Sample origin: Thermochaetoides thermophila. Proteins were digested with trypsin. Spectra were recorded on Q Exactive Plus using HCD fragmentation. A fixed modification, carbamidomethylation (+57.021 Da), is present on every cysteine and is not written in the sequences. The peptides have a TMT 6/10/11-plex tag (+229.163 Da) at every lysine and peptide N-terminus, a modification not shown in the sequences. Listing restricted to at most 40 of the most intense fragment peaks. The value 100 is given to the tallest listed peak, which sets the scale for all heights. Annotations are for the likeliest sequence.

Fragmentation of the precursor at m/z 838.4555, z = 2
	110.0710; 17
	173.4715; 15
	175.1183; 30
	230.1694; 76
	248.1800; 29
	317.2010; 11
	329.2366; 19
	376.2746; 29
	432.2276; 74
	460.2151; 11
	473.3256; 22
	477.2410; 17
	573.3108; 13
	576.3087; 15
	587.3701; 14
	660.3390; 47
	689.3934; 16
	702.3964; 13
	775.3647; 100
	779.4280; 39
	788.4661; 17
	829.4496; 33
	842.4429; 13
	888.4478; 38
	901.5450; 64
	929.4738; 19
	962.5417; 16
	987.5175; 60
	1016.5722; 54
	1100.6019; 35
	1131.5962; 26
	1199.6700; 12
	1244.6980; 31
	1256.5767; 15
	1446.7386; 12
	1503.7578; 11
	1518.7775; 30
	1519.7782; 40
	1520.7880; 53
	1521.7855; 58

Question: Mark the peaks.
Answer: 175.1183 -> y1 +R | 477.2410 -> y5 | 576.3087 -> y6 +V | 689.3934 -> y7 +L | 788.4661 -> y8 +V | 901.5450 -> y9 +I | 1016.5722 -> y10 +D | 1131.5962 -> y11 +D | 317.2010 -> b1 +S | 432.2276 -> b2 +D | 660.3390 -> b4 +ID | 775.3647 -> b5 +D | 888.4478 -> b6 +I | 987.5175 -> b7 +V | 1100.6019 -> b8 +L | 1199.6700 -> b9 +V | 460.2151 -> y5-17 | 829.4496 -> prec-18^2 | 230.1694 -> tag ion

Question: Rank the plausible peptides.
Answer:
1. SDIDDIVLVGGSTR [secure]

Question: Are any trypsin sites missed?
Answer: No missed cleavages.